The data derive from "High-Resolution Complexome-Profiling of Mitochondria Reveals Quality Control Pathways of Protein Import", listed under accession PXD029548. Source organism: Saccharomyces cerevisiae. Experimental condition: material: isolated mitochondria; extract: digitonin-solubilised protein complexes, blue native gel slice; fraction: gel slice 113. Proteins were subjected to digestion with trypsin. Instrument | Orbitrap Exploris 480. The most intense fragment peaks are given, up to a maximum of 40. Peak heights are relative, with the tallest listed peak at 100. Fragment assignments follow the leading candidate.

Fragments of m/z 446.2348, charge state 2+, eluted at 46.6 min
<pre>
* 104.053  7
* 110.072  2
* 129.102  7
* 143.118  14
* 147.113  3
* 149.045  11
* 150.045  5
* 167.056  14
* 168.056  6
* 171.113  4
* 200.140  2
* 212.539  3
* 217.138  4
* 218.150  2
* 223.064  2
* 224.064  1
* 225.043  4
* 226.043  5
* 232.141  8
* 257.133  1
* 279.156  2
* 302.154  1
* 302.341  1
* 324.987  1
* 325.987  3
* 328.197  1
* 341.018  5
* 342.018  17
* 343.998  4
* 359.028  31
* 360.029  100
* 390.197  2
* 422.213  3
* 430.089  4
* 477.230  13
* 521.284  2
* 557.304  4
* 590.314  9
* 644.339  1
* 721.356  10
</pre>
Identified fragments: 147.113 [y_1 +K]; 390.197 [y_4 +GGE]; 477.230 [y_5 +S]; 590.314 [y_6 +I]; 721.356 [y_7 +M]; 171.113 [b_2 +GL]; 302.154 [b_3 +M]; 129.102 [y_1-H2O]; 143.118 [a_2]; 104.053 [imm M]
Best candidate: GLMISGGEK 0.99
Chemical formula: C37H66N10O13S
Calculated monoisotopic mass: 890.4532 Da
Precursor error: +2.1 ppm
Explained intensity: 22%
Bonds covered: 5 of 8
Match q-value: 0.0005
Source protein: Iron-sulfur clusters transporter ATM1, mitochondrial (ATM1, P40416)
Protein's organism: Saccharomyces cerevisiae
Observed mass: 890.455 Da
Order taken from the database: G1-L2, G6-E8
Apparently also in the isolation window: HGGAVVATSPLDGR (3+), giving 232.141 [y_2]; 422.213 [b_5]; 521.284 [b_6]; 557.304 [y_5]; 644.339 [y_6]